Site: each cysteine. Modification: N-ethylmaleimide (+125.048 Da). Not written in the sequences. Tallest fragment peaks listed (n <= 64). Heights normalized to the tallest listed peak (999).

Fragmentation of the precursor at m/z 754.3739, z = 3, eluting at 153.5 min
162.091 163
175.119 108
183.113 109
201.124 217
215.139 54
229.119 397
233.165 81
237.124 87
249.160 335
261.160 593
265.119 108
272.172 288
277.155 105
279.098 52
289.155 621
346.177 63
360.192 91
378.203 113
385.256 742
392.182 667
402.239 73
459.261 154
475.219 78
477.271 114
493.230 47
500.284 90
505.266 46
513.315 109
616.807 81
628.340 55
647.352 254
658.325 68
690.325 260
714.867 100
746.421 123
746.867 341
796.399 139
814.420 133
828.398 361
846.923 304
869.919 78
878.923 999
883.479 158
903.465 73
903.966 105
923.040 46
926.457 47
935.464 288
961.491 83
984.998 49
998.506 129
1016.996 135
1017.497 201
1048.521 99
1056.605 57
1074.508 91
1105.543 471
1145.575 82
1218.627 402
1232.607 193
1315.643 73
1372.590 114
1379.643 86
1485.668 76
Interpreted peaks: y1 at 175.119, y2 at 272.172, y3 at 385.256, y4 at 500.284, y5 at 647.352, y6 at 746.421, y7 at 883.479, y8 at 998.506, y9 at 1145.575, y10 at 1232.607, y10(2+) at 616.807, y11 at 1379.643, y11(2+) at 690.325, y12(2+) at 746.867, y13(2+) at 828.398, y14(2+) at 878.923, y15(2+) at 935.464, y16(2+) at 1016.996, y17(2+) at 1074.508, b2 at 229.119, b3 at 392.182, b4 at 505.266, y11-64 at 1315.643, y11-64(2+) at 658.325, y12-64(2+) at 714.867, y13-64(2+) at 796.399, y14-64(2+) at 846.923, y14-18(2+) at 869.919, y15-64(2+) at 903.465, y15-18(2+) at 926.457, y16-64(2+) at 984.998, a2 at 201.124, a4 at 477.271, int(IT) at 215.139, int(TY-28) at 237.124, int(YI-28) at 249.160, int(TY) at 265.119, int(YI) at 277.155, int(DY) at 279.098, int(YIT-18) at 360.192, int(YIT) at 378.203, int(DYIT) at 493.230, y15-64(2+) isotope at 903.966, y16(2+) isotope at 1017.497
Putative peptide: LDYITYLM[Oxidation]SFDHVFDIPR, near certain, 99%
Modifications: oxidation on M8
Monoisotopic mass: 2260.0874 Da
Error: +5.5 ppm
Matched intensity: 70%
Taxon: Drosophila melanogaster

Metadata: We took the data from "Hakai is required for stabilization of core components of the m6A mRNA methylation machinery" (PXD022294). The specimen is from Drosophila melanogaster. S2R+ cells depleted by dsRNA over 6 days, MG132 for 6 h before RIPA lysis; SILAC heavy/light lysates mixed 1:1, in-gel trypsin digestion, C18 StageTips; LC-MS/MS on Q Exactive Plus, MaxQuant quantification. Experimental condition: strain: S2R+; material: cells; silac mix: Hakai knockdown (heavy) vs lacZ control knockdown (light), forward. Digested with trypsin. The fragmentation method was HCD, and the measurements were made on Q Exactive Plus.